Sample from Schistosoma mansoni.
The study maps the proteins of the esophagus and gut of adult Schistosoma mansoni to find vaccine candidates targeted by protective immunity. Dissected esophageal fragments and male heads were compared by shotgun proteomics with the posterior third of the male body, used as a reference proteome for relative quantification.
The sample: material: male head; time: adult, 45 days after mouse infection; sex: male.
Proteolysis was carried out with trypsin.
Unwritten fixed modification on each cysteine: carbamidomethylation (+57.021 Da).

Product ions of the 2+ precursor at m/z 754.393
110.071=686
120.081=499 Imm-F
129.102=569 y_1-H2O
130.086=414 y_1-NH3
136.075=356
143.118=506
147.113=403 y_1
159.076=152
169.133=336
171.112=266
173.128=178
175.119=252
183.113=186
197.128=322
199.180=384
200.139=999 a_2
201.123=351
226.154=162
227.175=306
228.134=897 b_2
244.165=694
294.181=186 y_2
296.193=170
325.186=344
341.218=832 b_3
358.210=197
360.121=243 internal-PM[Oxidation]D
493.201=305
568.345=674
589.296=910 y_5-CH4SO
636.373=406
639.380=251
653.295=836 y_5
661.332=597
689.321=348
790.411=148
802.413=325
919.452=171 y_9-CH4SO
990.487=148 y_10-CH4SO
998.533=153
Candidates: {"NILLASSGVPM[Oxidation]DFK": "90%"}
Modifications: oxidation on M11
Elemental formula: C67H110N16O21S
Intensity explained: 44%
Cleavages seen: 5 of 13
Source protein: Ferritin (A0A3Q0KGW0)
Location: 102-115
Taxon: Schistosoma mansoni
Precursor neutral mass: 1506.771 Da
Stretches of unproven order: N1-I2, L4-V9, P10-D12